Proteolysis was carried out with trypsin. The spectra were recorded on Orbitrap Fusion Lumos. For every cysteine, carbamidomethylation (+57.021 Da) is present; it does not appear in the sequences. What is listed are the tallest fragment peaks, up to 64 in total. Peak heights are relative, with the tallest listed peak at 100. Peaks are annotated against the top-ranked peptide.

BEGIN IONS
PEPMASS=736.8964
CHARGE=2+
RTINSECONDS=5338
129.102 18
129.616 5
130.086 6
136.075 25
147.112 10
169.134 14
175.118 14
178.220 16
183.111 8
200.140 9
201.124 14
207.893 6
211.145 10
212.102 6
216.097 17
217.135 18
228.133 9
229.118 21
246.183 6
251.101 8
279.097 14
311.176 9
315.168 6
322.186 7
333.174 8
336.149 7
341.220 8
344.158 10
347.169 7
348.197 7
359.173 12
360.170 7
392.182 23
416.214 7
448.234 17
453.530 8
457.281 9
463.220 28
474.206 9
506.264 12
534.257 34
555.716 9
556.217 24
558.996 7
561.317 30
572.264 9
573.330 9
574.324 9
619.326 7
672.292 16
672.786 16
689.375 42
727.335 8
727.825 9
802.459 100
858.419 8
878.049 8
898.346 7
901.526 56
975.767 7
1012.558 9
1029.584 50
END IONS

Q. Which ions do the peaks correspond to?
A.
y1	175.118
a2	201.124
b2	229.118
internal-QVL	341.220
internal-SQQ	344.158
y3	448.234
y4	561.317
b5	572.264
y5	689.375
y6	802.459
y7	901.526
y8-NH3	1012.558
y8	1029.584

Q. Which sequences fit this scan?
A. LDSQQVLQLCLR (near certain)

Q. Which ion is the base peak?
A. The peak at m/z 802.459 is the ion y6, which here means the last 6 residues (LQLCLR), charge 1+.

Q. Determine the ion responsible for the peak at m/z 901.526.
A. m/z 901.526 is assigned as y7, that is, the last 7 residues (VLQLCLR), charge 1+.

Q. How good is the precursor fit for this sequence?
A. -2.3 ppm, based on a calculated m/z of 736.8981.

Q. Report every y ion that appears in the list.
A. y1, y3, y4, y5, y6, y7 and y8.